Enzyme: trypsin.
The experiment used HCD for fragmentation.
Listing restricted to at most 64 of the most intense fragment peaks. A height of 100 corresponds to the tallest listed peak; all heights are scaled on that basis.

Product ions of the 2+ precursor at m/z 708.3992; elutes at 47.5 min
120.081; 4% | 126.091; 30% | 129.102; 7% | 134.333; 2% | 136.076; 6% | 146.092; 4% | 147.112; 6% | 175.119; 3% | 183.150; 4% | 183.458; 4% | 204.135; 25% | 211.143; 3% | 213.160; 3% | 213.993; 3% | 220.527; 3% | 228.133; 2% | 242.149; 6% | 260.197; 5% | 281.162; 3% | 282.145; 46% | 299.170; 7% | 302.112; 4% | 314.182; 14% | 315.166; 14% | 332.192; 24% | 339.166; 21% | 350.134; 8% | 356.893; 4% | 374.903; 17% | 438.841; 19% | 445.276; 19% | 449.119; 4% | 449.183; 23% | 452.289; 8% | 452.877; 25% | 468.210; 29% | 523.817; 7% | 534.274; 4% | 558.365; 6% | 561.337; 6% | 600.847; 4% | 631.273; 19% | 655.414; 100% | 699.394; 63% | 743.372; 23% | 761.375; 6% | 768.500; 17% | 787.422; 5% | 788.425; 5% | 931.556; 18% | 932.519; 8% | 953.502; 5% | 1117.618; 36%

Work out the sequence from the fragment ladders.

Precursor: m/z 708.3992; charge: 2+; neutral mass: 1414.784 Da.

Take water plus a proton (19.018) as the start and read the y series from the C-terminus:
y1 147.112: +128.094 = K
y2 204.135: +57.023 = G
y3 332.192: +128.057 = Q
y4 445.276: +113.084 = L/I
y5 558.365: +113.089 = L/I
y6 655.414: +97.049 = P
y7 768.500: +113.086 = L/I
y8 931.556: +163.056 = Y
y ion 1117.618: +186.062 = a gap that could be W, or A + D, or E + G
Last y ion to whole peptide (MH+): 298.17 = a gap of unknown composition

b series read N-terminus first; origin at a proton (1.007):
b ion 299.170: +298.163 = a gap of unknown composition
b ion 761.375: +462.205 = a gap of unknown composition

Combined: {298.163}{186.062}YLPLLQGK. These steps give only the mass of each gap. Any L could be I.

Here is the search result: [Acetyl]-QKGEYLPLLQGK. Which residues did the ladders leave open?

- [Acetyl]-QK: calculated 298.164, observed 298.163
- GE: calculated 186.064, observed 186.062
Total: 1414.782 Da calculated, 1414.784 Da from the precursor.

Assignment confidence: 0.90
Also possible: QK[Acetyl]GEYLPLLQGK (confidence 0.05)
What each peak is (top candidate):
129.10	y1-H2O
136.08	immonium Y
147.11	y1
183.15	internal-LP-CO
204.14	y2
211.14	internal-LP
242.15	internal-LQ
281.16	b2-H2O
282.15	b2-NH3
299.17	b2
314.18	y3-H2O
315.17	y3-NH3
332.19	y3
339.17	b3-NH3
350.13	internal-GEY
445.28	y4
452.29	internal-PLLQ
468.21	b4-NH3
558.37	y5
631.27	b5-NH3
655.41	y6
699.39	prec-H2O²⁺
743.37	b6-H2O
761.38	b6
768.50	y7
931.56	y8
953.50	b8-H2O
1117.62	y10